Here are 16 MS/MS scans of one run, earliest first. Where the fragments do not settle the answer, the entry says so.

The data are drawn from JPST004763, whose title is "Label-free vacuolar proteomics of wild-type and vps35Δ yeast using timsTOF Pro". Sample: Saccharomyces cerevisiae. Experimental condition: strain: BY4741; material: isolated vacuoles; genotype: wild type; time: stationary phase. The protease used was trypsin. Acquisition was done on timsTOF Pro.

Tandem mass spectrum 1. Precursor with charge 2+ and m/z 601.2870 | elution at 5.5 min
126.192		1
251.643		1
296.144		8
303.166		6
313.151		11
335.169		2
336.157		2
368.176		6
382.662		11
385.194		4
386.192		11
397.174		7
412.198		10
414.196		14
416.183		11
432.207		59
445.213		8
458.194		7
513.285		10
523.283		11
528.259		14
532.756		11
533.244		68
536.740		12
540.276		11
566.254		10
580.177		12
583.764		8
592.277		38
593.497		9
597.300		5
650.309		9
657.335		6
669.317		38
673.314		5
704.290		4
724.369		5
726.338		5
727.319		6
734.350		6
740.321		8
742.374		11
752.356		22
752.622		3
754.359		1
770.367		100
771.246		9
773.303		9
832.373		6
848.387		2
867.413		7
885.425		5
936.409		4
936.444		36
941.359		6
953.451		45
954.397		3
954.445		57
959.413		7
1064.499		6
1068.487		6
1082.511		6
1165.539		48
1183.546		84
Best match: no confident match

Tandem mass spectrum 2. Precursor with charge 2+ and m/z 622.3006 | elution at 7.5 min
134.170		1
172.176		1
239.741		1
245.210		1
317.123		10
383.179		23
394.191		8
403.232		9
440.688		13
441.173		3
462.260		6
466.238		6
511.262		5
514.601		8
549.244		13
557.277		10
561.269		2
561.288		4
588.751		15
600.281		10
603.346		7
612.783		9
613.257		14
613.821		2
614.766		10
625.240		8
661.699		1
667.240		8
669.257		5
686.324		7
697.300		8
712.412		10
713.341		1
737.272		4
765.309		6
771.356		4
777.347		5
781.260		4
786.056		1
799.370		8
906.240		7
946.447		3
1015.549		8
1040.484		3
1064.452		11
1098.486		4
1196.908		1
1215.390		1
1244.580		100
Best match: SNSNEHIDSIK
Match probability: 30%
What each peak is: {"462.260": "y4+", "549.244": "b10++", "669.257": "b6+", "712.412": "y6+", "765.309": "b7-NH3+"}

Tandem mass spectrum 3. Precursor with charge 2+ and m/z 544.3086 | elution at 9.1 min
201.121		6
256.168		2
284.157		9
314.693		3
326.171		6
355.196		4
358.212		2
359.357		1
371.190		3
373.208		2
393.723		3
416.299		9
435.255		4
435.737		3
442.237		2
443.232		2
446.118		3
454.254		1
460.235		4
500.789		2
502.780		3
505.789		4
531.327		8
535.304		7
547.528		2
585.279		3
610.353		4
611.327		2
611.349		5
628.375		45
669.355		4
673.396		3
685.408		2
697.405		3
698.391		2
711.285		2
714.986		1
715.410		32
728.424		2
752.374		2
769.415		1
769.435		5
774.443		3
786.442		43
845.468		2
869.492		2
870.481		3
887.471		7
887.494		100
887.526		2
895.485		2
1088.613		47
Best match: not identified

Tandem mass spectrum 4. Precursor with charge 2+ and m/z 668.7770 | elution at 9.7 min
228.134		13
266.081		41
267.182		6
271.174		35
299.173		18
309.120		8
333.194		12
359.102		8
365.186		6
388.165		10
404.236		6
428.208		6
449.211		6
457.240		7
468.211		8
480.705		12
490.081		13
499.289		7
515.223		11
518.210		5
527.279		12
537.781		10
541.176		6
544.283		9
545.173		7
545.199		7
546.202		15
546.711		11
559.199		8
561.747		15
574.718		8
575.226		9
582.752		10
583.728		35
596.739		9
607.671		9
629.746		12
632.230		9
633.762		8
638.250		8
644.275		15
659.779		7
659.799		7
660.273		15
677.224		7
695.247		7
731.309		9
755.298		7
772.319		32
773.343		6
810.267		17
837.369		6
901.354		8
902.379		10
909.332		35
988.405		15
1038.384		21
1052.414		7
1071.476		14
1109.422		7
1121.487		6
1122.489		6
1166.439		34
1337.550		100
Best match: no confident match

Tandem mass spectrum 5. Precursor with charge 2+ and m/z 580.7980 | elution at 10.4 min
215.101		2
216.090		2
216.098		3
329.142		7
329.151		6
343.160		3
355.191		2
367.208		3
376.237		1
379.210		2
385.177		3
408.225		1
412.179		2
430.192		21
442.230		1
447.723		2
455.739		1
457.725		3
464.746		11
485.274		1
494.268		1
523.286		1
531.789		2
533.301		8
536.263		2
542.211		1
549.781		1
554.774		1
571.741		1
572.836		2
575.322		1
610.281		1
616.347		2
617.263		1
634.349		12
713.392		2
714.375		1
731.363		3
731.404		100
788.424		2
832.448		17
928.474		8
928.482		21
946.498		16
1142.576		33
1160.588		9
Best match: no reliable match

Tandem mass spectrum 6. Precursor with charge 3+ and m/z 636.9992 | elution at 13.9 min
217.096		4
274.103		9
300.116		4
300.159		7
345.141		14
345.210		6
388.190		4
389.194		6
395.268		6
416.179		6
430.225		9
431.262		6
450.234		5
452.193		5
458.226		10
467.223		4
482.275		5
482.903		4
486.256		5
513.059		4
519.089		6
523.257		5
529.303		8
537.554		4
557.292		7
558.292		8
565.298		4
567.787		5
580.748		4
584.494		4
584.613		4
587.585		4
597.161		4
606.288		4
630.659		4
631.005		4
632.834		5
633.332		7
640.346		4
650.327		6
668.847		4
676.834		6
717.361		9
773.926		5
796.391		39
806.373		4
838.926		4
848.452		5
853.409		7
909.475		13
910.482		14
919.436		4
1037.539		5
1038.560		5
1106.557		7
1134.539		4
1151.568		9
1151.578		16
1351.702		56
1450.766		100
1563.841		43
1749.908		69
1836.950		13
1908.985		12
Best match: no confident match

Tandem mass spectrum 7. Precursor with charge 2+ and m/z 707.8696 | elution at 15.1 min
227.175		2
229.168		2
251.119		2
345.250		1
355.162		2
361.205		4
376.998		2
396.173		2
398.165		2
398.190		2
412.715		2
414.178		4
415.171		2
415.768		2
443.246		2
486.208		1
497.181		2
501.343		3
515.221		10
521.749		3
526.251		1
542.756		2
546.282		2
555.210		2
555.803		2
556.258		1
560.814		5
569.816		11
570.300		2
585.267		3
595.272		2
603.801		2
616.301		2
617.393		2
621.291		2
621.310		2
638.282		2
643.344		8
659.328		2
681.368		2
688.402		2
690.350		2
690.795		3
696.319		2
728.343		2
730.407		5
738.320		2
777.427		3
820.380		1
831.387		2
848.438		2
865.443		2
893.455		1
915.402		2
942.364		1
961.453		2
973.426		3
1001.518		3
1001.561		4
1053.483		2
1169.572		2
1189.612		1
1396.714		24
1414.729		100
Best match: no reliable match

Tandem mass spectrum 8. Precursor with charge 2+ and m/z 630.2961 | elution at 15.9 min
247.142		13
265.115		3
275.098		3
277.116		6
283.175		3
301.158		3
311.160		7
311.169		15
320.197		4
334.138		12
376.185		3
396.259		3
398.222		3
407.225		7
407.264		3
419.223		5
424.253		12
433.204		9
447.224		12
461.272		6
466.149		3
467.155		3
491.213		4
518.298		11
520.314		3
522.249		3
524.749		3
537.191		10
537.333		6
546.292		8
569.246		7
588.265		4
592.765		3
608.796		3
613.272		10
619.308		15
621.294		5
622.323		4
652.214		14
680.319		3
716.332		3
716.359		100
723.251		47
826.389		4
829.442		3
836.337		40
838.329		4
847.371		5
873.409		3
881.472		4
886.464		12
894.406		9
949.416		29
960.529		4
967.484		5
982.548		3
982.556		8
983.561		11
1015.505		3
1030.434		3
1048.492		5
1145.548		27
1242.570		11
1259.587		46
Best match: none found

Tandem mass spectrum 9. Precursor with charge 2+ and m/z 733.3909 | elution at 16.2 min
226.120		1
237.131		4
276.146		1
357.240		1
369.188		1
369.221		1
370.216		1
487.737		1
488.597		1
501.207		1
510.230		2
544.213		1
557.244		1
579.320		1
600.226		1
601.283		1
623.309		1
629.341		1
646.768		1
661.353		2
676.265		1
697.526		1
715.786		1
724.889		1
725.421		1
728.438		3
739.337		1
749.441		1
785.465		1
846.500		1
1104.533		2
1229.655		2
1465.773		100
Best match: no reliable match

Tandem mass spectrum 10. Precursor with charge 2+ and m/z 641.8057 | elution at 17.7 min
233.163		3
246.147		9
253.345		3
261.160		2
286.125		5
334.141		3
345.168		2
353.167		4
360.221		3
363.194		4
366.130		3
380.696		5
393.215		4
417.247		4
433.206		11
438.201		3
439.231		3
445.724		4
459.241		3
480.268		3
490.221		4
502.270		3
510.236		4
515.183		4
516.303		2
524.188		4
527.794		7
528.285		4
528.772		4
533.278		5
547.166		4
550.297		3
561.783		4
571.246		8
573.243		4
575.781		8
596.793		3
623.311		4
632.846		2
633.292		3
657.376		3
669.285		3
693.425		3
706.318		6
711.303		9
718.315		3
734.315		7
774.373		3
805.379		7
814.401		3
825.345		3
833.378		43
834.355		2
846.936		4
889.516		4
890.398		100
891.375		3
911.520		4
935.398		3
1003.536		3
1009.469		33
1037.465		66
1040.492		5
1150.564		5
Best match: unidentified

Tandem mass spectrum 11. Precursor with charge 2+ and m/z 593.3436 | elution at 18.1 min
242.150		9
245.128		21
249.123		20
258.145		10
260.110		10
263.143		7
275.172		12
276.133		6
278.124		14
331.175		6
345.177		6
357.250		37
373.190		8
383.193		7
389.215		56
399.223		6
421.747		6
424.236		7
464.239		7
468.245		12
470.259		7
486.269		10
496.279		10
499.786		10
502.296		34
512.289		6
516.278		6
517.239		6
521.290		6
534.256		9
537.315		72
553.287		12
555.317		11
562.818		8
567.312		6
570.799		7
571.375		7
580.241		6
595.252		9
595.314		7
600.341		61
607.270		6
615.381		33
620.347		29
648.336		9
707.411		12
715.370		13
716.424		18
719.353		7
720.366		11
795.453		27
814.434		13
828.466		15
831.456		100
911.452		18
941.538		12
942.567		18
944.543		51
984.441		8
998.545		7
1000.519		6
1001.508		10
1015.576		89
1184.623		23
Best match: not identified

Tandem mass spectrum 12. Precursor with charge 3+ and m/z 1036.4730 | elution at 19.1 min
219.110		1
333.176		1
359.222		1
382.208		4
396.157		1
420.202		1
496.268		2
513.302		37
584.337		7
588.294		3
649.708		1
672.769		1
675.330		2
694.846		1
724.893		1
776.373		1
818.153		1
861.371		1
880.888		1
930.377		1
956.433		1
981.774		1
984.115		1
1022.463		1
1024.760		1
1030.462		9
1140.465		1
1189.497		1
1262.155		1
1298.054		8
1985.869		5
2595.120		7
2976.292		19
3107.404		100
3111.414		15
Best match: no peptide assigned

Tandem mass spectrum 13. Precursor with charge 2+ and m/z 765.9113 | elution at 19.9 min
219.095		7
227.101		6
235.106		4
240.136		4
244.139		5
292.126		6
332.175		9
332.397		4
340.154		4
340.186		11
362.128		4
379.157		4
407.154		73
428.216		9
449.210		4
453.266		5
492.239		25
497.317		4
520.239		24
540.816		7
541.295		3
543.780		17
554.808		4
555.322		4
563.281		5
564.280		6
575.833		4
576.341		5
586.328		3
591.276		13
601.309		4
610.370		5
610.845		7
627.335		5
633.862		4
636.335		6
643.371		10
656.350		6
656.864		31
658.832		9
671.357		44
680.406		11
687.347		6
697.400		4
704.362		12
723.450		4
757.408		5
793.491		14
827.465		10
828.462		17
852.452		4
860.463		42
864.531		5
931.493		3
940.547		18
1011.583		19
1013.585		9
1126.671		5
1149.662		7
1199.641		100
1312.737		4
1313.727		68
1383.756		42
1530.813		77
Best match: unidentified

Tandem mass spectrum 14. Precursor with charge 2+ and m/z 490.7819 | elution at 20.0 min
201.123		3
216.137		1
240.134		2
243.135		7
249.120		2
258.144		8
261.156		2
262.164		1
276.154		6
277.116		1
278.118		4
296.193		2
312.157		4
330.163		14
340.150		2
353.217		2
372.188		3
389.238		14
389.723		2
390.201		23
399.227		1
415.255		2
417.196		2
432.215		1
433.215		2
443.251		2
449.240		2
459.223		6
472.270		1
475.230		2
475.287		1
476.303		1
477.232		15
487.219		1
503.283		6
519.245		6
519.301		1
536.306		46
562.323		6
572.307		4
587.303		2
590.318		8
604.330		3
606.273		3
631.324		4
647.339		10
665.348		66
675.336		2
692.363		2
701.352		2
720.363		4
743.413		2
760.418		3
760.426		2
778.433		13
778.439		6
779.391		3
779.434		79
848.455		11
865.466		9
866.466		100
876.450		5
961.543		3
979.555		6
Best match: no peptide assigned

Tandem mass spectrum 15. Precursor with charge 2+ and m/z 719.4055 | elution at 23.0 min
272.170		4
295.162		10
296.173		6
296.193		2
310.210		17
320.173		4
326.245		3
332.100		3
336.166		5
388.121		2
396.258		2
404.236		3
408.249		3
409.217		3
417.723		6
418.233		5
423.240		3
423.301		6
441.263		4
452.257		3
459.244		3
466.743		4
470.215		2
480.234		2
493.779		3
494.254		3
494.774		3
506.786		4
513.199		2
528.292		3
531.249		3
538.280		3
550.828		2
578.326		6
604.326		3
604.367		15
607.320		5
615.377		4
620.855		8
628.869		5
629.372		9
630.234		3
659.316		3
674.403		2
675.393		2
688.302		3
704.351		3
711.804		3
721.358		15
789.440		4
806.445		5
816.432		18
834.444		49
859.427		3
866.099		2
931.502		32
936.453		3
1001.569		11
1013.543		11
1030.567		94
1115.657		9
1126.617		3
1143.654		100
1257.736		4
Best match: no confident match

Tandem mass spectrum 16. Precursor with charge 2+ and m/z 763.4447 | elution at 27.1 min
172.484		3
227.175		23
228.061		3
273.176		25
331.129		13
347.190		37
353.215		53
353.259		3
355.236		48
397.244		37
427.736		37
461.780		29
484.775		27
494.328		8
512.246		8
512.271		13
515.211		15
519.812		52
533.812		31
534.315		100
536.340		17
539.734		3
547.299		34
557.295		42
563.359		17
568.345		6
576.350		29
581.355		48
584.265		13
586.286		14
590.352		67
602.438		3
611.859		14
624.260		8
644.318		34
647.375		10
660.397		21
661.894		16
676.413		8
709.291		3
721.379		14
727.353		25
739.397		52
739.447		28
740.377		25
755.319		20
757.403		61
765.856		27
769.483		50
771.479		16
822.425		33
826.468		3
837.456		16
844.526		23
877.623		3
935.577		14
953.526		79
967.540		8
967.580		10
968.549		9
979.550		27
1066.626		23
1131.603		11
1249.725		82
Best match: not identified